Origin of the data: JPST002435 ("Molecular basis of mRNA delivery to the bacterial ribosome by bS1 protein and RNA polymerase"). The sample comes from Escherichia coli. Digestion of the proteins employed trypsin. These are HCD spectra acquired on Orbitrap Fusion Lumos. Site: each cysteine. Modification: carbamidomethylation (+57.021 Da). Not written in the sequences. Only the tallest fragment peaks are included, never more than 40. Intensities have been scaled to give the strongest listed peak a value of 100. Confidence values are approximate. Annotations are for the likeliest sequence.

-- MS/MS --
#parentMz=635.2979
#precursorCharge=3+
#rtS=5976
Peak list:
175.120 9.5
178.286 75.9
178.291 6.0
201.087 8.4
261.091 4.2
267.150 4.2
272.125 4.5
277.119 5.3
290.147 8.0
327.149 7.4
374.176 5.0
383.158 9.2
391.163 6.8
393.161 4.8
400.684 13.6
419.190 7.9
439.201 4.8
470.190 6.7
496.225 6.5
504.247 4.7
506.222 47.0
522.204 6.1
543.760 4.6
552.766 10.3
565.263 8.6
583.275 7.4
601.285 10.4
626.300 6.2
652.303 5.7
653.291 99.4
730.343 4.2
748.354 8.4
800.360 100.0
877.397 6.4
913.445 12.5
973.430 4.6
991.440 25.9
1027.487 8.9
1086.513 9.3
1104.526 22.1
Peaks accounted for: y1 at 175.120; b2 at 201.087; b3 at 272.125; internal FE at 277.119; y2 at 290.147; y5²⁺ at 327.149; b4-H2O at 383.158; internal FEN at 391.163; y6²⁺ at 400.684; y3 at 419.190; b5-H2O at 470.190; internal LFEN at 504.247; y4 at 506.222; b6-H2O at 583.275; b6 at 601.285; y10²⁺ at 652.303; y5 at 653.291; b7-H2O at 730.343; b7 at 748.354; y6 at 800.360; b8 at 877.397; y7 at 913.445; b9-H2O at 973.430; b9 at 991.440; y8 at 1027.487; b10-H2O at 1086.513; b10 at 1104.526
Suggested sequence: EAAESLFENLFFSEDR
Est. probability: 99%
Molecular formula: C85H122N20O30
Cleavages seen: 12 of 15
Organism: Escherichia coli
Neutral mass: 1902.872 Da
Residues the ladder does not order: E1-A2, E4-L6